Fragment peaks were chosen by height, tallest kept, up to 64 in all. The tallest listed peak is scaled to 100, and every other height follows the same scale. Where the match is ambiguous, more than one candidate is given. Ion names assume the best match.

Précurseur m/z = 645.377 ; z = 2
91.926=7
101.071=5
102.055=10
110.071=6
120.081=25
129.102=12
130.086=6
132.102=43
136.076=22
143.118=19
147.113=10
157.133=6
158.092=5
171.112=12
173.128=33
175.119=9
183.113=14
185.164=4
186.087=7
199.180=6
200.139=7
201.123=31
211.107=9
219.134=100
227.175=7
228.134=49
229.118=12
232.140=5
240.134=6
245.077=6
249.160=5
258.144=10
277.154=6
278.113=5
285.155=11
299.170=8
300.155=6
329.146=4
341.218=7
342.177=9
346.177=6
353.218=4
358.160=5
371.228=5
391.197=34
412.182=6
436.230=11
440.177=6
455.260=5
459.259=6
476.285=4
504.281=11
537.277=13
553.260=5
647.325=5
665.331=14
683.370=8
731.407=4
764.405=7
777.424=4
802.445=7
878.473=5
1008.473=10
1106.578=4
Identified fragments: 132.102 y1 +L; 219.134 y2 +S; 228.134 b2 +LN; 391.197 b3 +Y; 504.281 b4 +L; 731.407 b6 +IN; 802.445 b7 +A; 201.123 y2-18; 371.228 y4-18; 211.107 b2-17; 200.139 a2; 476.285 a4; 143.118 int. AV-28; 158.092 int. NA-28; 171.112 int. AV; 186.087 int. NA; 199.180 int. LI-28; 227.175 int. LI; 240.134 int. GIS-18; 249.160 int. YL-28; 258.144 int. GIS; 277.154 int. YL; 278.113 int. NY; 285.155 int. NAV; 299.170 int. INA; 341.218 int. LIN; 342.177 int. NAVG; 136.076 imm(Y)
ID: LNYLINAVGISL, confident
PTMs: none | Bond coverage: 7 of 11 | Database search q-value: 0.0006 | Protein match: Type IV pilus assembly protein PilM (Cthe_0656, A3DD62) | Location: 357-368 | Neutral mass: 1288.739 Da | Order not fixed by the main ion series: L1-N2, I5-N6, V8-I10

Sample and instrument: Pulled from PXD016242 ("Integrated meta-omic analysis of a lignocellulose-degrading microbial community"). Conditions of this sample: organism: SEM1b microbial consortium (Ruminiclostridium thermocellum, Coprothermobacter proteolyticus, Methanothermobacter thermautotrophicus and others); material: cells from culture; medium: spruce cellulose medium; time: 13 h. Peptides were generated by digestion with trypsin. Which instrument and fragmentation? Q Exactive and HCD.